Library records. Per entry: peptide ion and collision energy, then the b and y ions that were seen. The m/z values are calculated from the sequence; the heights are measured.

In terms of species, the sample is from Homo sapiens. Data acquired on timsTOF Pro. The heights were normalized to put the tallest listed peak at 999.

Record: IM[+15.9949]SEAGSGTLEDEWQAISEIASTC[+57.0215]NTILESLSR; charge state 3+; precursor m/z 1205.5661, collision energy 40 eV
261.127 842 b2
462.267 903 y4
591.310 409 y5
704.394 553 y6
726.362 999 y13++
1326.626 890 y23++

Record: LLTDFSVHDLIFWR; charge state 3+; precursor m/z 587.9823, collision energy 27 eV
361.198 574 y2
493.764 999 y7++
586.814 432 y9++
590.318 296 b5
660.348 407 y10++
768.386 888 y12++
824.928 555 y13++
849.462 493 y6
986.521 450 y7
1028.505 444 b9
1085.589 358 y8

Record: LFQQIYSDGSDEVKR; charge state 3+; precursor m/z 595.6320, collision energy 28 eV
261.160 307 b2
303.214 340 y2
389.218 473 b3
402.282 397 y3
453.220 579 y8++
496.736 799 y9++
517.277 734 b4
531.325 307 y4
578.267 999 y10++
630.361 337 b5
634.810 401 y11++
646.352 356 y5
698.839 643 y12++
733.384 333 y6
762.868 325 y13++
790.405 344 y7
793.424 462 b6
836.402 250 y14++
905.432 310 y8
992.464 246 y9
995.483 329 b8
1155.528 242 y10
1268.612 151 y11

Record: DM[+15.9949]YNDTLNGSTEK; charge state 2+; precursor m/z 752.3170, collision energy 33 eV
263.070 983 b2
426.133 999 b3
521.257 637 y5
540.176 781 b4
635.299 508 y6
756.250 322 b6
849.431 838 y8
869.335 322 b7
964.458 177 y9

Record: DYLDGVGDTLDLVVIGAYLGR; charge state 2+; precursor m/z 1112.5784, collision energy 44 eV
392.182 260 b3
507.209 586 b4
508.288 593 y4
564.230 486 b5
636.346 833 y6
663.298 426 b6
720.320 473 b7
749.430 346 y7
848.499 999 y8
1277.590 400 b12
1561.858 320 y15

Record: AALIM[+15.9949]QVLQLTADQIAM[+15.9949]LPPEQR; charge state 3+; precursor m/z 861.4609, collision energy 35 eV
313.666 714 y5++
516.285 487 b5
529.273 747 y4
535.787 898 y9++
626.326 806 y5
657.330 999 y11++
739.410 554 y6
743.372 814 y13++
743.412 545 b7
856.496 714 b8
886.445 554 y7
957.482 76 y8
1070.566 537 y9
1097.639 462 b10

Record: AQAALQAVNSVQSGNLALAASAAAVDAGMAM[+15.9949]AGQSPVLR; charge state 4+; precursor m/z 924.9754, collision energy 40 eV
242.666 516 y4++
271.140 264 b3
387.271 298 y3
455.261 999 b5
484.324 399 y4
523.277 222 y10++
571.356 361 y5
583.320 285 b6
654.357 416 b7
699.415 139 y6
710.340 172 y14++
753.425 411 b8
756.436 50 y7
759.874 311 y15++
827.473 193 y8
866.429 395 y18++
867.468 588 b9
974.509 38 y9
1045.546 243 y10
1053.569 269 b11
1181.627 416 b12
1233.608 621 y12
1304.645 76 y13
1419.672 76 y14